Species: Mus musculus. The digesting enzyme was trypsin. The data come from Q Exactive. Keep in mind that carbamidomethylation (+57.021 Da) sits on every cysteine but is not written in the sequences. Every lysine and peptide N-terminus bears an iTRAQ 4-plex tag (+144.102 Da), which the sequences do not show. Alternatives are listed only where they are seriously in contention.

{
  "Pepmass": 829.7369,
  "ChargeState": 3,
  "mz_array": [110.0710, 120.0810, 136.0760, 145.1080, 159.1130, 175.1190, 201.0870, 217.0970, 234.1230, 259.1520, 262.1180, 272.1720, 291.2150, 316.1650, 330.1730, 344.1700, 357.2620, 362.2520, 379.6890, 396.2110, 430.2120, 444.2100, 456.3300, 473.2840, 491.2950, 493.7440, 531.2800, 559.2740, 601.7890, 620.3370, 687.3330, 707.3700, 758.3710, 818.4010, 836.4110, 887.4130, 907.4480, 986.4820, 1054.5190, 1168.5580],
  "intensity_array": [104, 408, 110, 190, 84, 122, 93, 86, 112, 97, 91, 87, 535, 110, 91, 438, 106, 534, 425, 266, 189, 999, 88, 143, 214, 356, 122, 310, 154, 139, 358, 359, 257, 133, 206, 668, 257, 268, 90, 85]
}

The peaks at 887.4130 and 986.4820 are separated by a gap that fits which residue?
The spacing comes out at 99.0690. That corresponds to valine (V), residue mass 99.0684.

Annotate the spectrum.
110.0710,imm(H)
120.0810,imm(F)
136.0760,imm(Y)
145.1080,whole tag
201.0870,int AE
234.1230,int NF-CO
259.1520,b1+
262.1180,int NF
291.2150,y1+
344.1700,b4++
362.2520,y2+
379.6890,b5++
396.2110,b2+
444.2100,b6++
473.2840,y3-H2O+
491.2950,y3+
493.7440,b7++
531.2800,a3+
559.2740,b3+
601.7890,b9-H2O++
620.3370,y4+
687.3330,b4+
707.3700,y5+
758.3710,b5+
818.4010,y6-H2O+
836.4110,y6+
887.4130,b6+
907.4480,y7+
986.4820,b7+
1054.5190,y8+
1168.5580,y9+

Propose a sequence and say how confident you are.
#1 NHYQAEVFSVNFAESEEAK (prob. 0.99)

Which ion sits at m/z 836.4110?
It is y6+ at m/z 836.4110: the last 6 residues (ESEEAK), charge 1+.

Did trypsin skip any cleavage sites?
None.

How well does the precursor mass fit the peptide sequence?
The expected m/z is 829.7392, making the error -2.8 ppm.

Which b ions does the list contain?
b1, b2, b3, b4, b5, b6 and b7.